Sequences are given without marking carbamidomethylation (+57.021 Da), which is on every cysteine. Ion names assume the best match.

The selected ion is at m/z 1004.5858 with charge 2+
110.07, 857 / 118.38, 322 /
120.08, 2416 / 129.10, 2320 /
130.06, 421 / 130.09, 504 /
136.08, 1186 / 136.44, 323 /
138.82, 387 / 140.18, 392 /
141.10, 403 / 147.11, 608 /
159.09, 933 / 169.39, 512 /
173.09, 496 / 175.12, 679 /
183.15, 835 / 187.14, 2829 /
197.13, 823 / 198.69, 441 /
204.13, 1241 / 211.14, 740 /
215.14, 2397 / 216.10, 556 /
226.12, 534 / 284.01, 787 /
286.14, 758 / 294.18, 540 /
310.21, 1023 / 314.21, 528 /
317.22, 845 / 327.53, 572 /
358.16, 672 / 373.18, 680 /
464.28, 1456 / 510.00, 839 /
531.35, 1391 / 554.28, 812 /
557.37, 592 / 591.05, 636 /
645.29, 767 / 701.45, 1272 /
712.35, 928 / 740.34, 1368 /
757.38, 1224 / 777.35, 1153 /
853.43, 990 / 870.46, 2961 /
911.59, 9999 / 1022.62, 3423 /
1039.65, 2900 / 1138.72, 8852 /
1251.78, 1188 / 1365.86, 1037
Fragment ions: y1 +K (147.11); y2 +G (204.13); y3 +L (317.22); y5 +TI (531.35); y7 +GL (701.45); y9 +PL (911.59); y10 +Q (1039.65); y11 +V (1138.72); y12 +I (1251.78); y13 +N (1365.86); b2 +LT (215.14); b7 (757.38); b8 +I (870.46); y1-H2O (129.10); y1-NH3 (130.09); y10-NH3 (1022.62); b2-H2O (197.13); b3-H2O (310.21); b5-H2O (554.28); b7-NH3 (740.34); b8-NH3 (853.43); a2 (187.14); int PL-CO (183.15); int PL (211.14); int QP (226.12); int LED (358.16)
Interpretation: LTLEDANIVQPLGLTILGK
Assignment confidence: 99%
Molecular formula: C91H158N22O28; Explained intensity: 72%; Bonds covered: 11 of 18; Measured neutral mass: 2007.157 Da

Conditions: Biological source: Homo sapiens. Proteolysis: trypsin. Which fragmentation method? HCD.